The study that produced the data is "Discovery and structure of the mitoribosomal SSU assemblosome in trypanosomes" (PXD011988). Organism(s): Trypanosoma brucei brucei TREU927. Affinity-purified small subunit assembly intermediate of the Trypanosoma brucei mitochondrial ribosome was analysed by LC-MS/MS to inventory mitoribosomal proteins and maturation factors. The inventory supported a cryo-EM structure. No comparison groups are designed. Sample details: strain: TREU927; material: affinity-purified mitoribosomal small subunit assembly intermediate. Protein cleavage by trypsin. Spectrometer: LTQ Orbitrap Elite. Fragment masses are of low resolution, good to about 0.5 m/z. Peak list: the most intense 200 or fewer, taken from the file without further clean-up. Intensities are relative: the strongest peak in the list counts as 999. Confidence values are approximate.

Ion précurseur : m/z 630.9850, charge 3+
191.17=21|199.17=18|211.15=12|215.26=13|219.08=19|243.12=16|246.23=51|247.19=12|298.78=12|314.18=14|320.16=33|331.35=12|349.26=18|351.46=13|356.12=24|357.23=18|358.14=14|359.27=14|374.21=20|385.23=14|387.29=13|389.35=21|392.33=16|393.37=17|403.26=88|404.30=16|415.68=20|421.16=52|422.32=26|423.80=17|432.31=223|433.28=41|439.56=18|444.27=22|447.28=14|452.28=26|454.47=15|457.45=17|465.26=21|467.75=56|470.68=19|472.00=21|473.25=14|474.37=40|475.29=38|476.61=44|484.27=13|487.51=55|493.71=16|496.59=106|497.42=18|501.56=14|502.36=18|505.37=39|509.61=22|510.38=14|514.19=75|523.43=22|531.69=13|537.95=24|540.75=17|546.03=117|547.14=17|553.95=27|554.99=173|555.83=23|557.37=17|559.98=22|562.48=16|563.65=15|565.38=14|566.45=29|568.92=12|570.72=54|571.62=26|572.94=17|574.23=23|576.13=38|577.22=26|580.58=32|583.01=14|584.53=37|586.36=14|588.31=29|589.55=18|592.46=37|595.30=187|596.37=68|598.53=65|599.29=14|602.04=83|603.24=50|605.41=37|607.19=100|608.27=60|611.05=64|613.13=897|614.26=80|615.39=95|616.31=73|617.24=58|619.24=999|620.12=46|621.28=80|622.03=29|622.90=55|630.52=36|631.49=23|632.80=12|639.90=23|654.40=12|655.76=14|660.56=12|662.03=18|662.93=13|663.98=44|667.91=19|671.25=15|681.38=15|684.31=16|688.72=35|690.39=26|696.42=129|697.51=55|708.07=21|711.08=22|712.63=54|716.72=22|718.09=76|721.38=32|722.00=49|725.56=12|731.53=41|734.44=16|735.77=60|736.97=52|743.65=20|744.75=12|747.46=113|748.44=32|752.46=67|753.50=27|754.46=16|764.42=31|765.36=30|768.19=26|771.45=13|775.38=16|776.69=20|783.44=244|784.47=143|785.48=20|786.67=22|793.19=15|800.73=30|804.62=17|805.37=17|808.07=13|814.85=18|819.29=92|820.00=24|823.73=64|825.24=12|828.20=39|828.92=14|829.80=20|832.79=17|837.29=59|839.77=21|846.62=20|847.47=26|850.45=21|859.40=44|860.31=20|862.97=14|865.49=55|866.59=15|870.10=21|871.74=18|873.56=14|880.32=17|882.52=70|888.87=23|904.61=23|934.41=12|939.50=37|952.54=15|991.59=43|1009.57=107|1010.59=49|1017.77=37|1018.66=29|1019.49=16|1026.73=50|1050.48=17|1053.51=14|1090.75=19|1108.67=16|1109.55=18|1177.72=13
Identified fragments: a2 191.17, y2 246.23, b3 320.16, b4-H2O 403.26, b4-H2O+i 404.30, y3 432.31, b10-H2O²⁺ 496.59, b11-H2O²⁺ 546.03, b11²⁺ 554.99, y4 595.30, y4+i 596.37, b6 605.41, y5 696.42, y5+i 697.51, b7 752.46, b7+i 753.50, y6 783.44, y6+i 784.47, y7 882.52, y8 939.50, b10 1009.57, b10+i 1010.59
Candidates:
1. FATTPSFLSGVSTYWAR | near certain
Mods: none | Theoretical neutral mass: 1889.9312 Da | Backbone bonds with an ion: 10 of 16 | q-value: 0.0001 | Protein's organism: Trypanosoma brucei | Order not fixed by the main ion series: F1-T3, T4-S6, L8-S9, A16-R17